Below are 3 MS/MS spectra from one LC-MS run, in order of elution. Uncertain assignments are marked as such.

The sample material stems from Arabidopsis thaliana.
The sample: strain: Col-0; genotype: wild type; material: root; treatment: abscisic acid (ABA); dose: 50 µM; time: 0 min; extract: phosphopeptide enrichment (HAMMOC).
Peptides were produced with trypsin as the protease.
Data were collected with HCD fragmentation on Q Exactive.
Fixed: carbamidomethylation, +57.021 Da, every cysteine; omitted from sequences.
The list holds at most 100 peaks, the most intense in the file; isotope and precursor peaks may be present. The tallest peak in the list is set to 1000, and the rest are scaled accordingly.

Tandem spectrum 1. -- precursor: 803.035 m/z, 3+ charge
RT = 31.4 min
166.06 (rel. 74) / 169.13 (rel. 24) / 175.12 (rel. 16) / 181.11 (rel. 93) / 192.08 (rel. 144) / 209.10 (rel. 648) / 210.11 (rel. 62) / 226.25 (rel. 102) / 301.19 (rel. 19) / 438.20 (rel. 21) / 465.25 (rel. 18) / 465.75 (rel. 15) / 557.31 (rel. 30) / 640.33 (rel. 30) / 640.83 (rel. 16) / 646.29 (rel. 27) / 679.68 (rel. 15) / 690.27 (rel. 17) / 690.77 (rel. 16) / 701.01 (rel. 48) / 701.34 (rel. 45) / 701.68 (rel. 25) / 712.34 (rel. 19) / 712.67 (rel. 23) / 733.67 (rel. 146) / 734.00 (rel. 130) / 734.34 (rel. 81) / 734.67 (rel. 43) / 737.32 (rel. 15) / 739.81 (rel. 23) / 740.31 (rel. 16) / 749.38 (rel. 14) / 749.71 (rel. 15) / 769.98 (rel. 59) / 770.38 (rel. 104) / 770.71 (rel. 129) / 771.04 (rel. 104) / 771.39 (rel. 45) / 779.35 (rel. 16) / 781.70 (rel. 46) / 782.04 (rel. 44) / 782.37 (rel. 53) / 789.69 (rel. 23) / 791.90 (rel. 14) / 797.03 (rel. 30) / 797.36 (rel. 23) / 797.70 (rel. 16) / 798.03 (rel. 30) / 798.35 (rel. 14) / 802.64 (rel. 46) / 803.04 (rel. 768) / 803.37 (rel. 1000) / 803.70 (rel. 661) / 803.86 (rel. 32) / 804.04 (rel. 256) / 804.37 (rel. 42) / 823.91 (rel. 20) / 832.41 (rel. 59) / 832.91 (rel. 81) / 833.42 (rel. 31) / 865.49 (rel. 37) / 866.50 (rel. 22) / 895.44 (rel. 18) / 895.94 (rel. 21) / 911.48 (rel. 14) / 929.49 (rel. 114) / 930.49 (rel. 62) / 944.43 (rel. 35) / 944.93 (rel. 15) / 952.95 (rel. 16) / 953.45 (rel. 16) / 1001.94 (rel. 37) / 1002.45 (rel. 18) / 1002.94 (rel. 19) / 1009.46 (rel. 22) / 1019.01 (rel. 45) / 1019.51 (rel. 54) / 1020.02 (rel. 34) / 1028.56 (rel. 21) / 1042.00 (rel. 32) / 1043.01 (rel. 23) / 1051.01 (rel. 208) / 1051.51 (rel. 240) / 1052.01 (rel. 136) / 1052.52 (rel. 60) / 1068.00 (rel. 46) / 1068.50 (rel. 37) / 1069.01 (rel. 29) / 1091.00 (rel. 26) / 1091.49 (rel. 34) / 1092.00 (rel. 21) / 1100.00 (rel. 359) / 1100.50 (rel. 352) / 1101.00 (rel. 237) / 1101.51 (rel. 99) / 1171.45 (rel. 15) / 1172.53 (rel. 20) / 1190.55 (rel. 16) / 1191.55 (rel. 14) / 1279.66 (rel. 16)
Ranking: {"AHPVDGS(+79.97)PATDGGHVPM(+15.99)KPSPTR": 0.99}
Share of listed intensity explained: 85%
Bonds covered: 10 of 22
Residues whose order the peaks leave open: P3-V4, G6-S7, P8-D11, G12-H14, P16-K18, P19-T22
Peaks accounted for: 175.12 [y1] | 181.11 [a2] | 209.10 [b2] | 210.11 [b2 13C] | 465.25 [y8(2+)] | 465.75 [y8(2+) 13C] | 557.31 [y5] | 640.33 [y12(2+)] | 640.83 [y12(2+) 13C] | 646.29 [b7-H3PO4] | 690.27 [b14(2+)] | 690.77 [b14(2+) 13C] | 733.67 [y21(3+)] | 734.00 [y21(3+) 13C] | 734.34 [y21(3+) 13C2] | 734.67 [y21(3+) 13C3] | 739.81 [b15(2+)] | 740.31 [b15(2+) 13C] | 770.38 [p-H3PO4(3+)] | 770.71 [p-H3PO4(3+) 13C] | 771.04 [p-H3PO4(3+) 13C2] | 779.35 [y22(3+)] | 781.70 [p-CH4SO(3+)] | 782.04 [p-CH4SO(3+) 13C] | 782.37 [p-CH4SO(3+) 13C2] | 797.03 [p-H2O(3+)] | 797.36 [p-H2O(3+) 13C] | 797.70 [p-H2O(3+) 13C2] | 803.04 [p(3+)] | 803.37 [p(3+) 13C] | 803.70 [p(3+) 13C2] | 804.04 [p(3+) 13C3] | 832.41 [y16(2+)] | 832.91 [y16(2+) 13C] | 833.42 [y16(2+) 13C2] | 865.49 [y8-CH4SO] | 866.50 [y8-CH4SO 13C] | 895.44 [y18-H3PO4(2+)] | 895.94 [y18-H3PO4(2+) 13C] | 911.48 [y8-H2O] | 929.49 [y8] | 930.49 [y8 13C] | 944.43 [y18(2+)] | 944.93 [y18(2+) 13C] | 952.95 [y19-H3PO4(2+)] | 953.45 [y19-H3PO4(2+) 13C] | 1001.94 [y19(2+)] | 1002.45 [y19(2+) 13C] | 1028.56 [y9] | 1051.01 [y21-H3PO4(2+)] | 1051.51 [y21-H3PO4(2+) 13C] | 1052.01 [y21-H3PO4(2+) 13C2] | 1052.52 [y21-H3PO4(2+) 13C3] | 1068.00 [b22-H3PO4(2+)] | 1068.50 [b22-H3PO4(2+) 13C] | 1069.01 [b22-H3PO4(2+) 13C2] | 1091.00 [y21-H2O(2+)] | 1091.49 [y21-H2O(2+) 13C] | 1092.00 [y21-H2O(2+) 13C2] | 1100.00 [y21(2+)] | 1100.50 [y21(2+) 13C] | 1101.00 [y21(2+) 13C2] | 1101.51 [y21(2+) 13C3] | 1279.66 [y12]

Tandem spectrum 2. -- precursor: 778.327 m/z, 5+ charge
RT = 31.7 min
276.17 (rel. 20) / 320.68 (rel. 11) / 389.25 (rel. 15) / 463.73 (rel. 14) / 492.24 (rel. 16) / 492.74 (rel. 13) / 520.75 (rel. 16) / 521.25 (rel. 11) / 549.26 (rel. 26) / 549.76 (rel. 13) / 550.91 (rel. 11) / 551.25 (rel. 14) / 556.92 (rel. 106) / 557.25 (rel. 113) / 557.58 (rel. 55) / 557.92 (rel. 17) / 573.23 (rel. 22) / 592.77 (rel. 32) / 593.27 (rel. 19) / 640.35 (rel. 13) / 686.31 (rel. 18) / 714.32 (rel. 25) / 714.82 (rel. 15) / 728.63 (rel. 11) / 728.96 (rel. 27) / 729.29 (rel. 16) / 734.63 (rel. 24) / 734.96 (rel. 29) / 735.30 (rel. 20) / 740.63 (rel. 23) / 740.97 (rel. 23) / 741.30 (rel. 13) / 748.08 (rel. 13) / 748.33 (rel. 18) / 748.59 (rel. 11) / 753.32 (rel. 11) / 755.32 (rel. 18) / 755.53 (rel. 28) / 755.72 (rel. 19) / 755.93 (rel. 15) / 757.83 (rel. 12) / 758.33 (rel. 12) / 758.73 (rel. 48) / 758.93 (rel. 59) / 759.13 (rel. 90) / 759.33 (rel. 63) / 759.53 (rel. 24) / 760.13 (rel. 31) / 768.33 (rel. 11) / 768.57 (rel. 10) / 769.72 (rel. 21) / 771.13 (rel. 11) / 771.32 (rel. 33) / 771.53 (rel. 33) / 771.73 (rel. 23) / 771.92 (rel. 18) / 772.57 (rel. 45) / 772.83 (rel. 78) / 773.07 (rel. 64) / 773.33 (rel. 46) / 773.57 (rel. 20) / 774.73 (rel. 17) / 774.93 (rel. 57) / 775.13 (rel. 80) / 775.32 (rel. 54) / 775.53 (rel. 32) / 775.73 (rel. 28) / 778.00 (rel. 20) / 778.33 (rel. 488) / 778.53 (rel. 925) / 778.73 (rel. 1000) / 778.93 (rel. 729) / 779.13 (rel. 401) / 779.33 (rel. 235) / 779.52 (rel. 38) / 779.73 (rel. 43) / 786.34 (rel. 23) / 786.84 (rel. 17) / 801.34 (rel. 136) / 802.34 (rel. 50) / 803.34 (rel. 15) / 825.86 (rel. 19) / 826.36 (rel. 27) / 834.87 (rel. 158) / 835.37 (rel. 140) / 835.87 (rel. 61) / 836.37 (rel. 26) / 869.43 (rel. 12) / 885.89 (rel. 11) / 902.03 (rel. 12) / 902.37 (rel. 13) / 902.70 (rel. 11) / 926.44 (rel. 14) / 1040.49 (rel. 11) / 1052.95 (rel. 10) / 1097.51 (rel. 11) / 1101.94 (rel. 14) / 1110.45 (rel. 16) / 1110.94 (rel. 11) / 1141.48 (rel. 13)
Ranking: {"DRDADIDPNEHSS(+79.97)AGKDQSTPGSGGESGGGGGGDNHITR": 0.65, "DRDADIDPNEHS(+79.97)SAGKDQSTPGSGGESGGGGGGDNHITR": 0.25}
Positional isomers that this scan does not fully resolve.
Peaks accounted for for the leading candidate: 276.17 [y2] | 320.68 [y5(2+)] | 389.25 [y3] | 463.73 [y9(2+)] | 492.24 [y10(2+)] | 492.74 [y10(2+) 13C] | 520.75 [y11(2+)] | 521.25 [y11(2+) 13C] | 549.26 [y12(2+)] | 549.76 [y12(2+) 13C] | 556.92 [y19(3+)] | 557.25 [y19(3+) 13C] | 557.58 [y19(3+) 13C2] | 557.92 [y19(3+) 13C3] | 573.23 [b5] | 592.77 [y13(2+)] | 593.27 [y13(2+) 13C] | 640.35 [y5] | 686.31 [b6] | 714.32 [y16(2+)] | 714.82 [y16(2+) 13C] | 740.63 [b20(3+)] | 740.97 [b20(3+) 13C] | 741.30 [b20(3+) 13C2] | 753.32 [b14-H3PO4(2+)] | 755.32 [y38(5+)] | 755.53 [y38(5+) 13C] | 755.72 [y38(5+) 13C2] | 755.93 [y38(5+) 13C3] | 757.83 [y17(2+)] | 758.33 [y17(2+) 13C] | 758.73 [p-H3PO4(5+)] | 758.93 [p-H3PO4(5+) 13C] | 759.13 [p-H3PO4(5+) 13C2] | 759.33 [p-H3PO4(5+) 13C3] | 774.73 [p-H2O(5+)] | 774.93 [p-NH3(5+)] | 775.13 [p-NH3(5+) 13C] | 775.32 [p-NH3(5+) 13C2] | 775.53 [p-NH3(5+) 13C3] | 778.33 [p(5+)] | 778.53 [p(5+) 13C] | 778.73 [p(5+) 13C2] | 778.93 [p(5+) 13C3] | 786.34 [y18(2+)] | 786.84 [y18(2+) 13C] | 801.34 [b7] | 802.34 [b7 13C] | 803.34 [b7 13C2] | 825.86 [y19-H2O(2+)] | 826.36 [y19-NH3(2+)] | 834.87 [y19(2+)] | 835.37 [y19(2+) 13C] | 835.87 [y19(2+) 13C2] | 836.37 [y19(2+) 13C3] | 869.43 [y8] | 902.03 [b26(3+)] | 902.37 [b26(3+) 13C] | 902.70 [b26(3+) 13C2] | 926.44 [y9] | 1040.49 [y11] | 1097.51 [y12] | 1110.45 [b20(2+)] | 1110.94 [b20(2+) 13C] | 1141.48 [b10]

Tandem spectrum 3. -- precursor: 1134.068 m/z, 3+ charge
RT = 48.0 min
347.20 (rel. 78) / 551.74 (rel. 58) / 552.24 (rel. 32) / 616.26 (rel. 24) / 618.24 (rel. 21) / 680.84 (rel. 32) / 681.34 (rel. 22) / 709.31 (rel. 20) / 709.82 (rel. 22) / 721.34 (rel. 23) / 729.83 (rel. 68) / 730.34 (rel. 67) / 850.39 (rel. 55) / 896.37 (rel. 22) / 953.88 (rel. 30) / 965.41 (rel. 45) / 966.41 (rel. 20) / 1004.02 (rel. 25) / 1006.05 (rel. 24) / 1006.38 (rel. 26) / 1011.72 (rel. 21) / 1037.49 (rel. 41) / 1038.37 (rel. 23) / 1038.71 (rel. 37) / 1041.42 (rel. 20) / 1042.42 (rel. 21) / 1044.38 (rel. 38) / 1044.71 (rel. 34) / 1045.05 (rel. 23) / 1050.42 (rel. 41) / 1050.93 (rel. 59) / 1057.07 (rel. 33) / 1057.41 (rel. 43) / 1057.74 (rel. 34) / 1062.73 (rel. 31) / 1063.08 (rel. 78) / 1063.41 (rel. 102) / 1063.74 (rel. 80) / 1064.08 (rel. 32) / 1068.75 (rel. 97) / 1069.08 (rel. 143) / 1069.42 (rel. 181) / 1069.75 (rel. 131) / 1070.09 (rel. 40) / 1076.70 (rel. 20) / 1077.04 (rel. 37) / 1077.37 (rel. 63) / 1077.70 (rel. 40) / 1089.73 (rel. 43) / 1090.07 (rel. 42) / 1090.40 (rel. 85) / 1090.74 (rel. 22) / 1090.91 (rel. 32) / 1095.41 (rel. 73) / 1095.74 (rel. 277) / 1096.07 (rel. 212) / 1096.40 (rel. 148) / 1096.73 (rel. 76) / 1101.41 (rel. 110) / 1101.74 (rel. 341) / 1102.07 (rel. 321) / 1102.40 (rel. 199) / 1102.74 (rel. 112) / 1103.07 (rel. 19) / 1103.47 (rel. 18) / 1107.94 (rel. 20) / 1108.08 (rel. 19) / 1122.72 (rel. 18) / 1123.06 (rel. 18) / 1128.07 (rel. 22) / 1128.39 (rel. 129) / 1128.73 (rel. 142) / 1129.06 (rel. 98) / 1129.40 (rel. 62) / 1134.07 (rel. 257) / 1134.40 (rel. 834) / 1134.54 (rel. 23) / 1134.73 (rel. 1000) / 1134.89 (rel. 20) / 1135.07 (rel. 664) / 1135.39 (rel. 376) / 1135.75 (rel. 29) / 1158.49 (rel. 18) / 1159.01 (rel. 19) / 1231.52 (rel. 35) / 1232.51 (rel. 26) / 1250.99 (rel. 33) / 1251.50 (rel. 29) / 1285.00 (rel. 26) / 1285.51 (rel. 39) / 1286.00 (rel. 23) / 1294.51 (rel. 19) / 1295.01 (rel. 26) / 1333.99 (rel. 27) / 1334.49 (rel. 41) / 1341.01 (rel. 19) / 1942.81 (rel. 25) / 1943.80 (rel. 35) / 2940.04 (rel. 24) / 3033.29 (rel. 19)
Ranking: {"TASNDES(+79.97)S(+79.97)SFDGHDEEDSVEHDESTADTAR": 0.40, "TASNDESS(+79.97)S(+79.97)FDGHDEEDSVEHDESTADTAR": 0.30, "TASNDES(+79.97)SS(+79.97)FDGHDEEDSVEHDESTADTAR": 0.30}
Positional isomers that this scan does not fully resolve.
Peaks accounted for for the leading candidate: 347.20 [y3] | 551.74 [y10(2+)] | 552.24 [y10(2+) 13C] | 616.26 [y11(2+)] | 618.24 [b6] | 709.31 [y13(2+)] | 709.82 [y13(2+) 13C] | 721.34 [y7] | 850.39 [y8] | 965.41 [y9] | 966.41 [y9 13C] | 1041.42 [y19-H2O(2+)] | 1050.42 [y19(2+)] | 1050.93 [y19(2+) 13C] | 1076.70 [y28(3+)] | 1077.04 [y28(3+) 13C] | 1077.37 [y28(3+) 13C2] | 1077.70 [y28(3+) 13C3] | 1101.41 [p-H3PO4(3+)] | 1101.74 [p-H3PO4(3+) 13C] | 1102.07 [p-H3PO4(3+) 13C2] | 1102.40 [p-H3PO4(3+) 13C3] | 1107.94 [y20(2+)] | 1128.07 [p-H2O(3+)] | 1128.39 [p-NH3(3+)] | 1128.73 [p-NH3(3+) 13C] | 1129.06 [p-NH3(3+) 13C2] | 1129.40 [p-NH3(3+) 13C3] | 1134.07 [p(3+)] | 1134.40 [p(3+) 13C] | 1134.73 [p(3+) 13C2] | 1135.07 [p(3+) 13C3] | 1231.52 [y11] | 1232.51 [y11 13C]